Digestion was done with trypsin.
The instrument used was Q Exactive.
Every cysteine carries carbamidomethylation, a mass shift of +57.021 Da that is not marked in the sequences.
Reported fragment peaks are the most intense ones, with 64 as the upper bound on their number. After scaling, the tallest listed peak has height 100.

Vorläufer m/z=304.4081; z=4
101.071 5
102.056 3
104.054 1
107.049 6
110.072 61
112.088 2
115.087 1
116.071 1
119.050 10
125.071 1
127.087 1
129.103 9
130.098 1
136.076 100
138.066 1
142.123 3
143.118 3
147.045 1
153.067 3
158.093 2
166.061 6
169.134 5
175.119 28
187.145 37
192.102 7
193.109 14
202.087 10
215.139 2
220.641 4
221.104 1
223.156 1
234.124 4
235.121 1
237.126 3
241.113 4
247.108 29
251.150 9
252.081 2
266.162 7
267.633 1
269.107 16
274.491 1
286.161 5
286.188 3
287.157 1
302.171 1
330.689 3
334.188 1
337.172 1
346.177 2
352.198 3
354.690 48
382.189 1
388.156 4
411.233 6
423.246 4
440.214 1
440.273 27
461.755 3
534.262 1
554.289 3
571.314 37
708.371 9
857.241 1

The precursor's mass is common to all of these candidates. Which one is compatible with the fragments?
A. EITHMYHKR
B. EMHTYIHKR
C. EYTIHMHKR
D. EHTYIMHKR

EYTIHMHKR, labeled C.

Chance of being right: 0.99
Annotated peaks:
136.076: Imm-Y
110.072: Imm-H
354.690: y5++
187.145: TI-CO internal
571.314: y4
175.119: y1
440.273: y3
269.107: HM internal
251.150: IH internal
708.371: y5
266.162: HK internal
411.233: y6++
286.161: y4++
220.641: y3++
241.113: HM-CO internal
423.246: y3-NH3
352.198: TIH internal
461.755: y7++
286.188: y2-NH3
102.056: a1
554.289: y4-NH3
158.093: y1-NH3
215.139: TI internal
112.088: Imm-R-NH3
346.177: y5-NH3++
382.189: IHM internal
334.188: TIH-H2O internal
534.262: HMHK internal
104.054: Imm-M
223.156: IH-CO internal
274.491: y6+++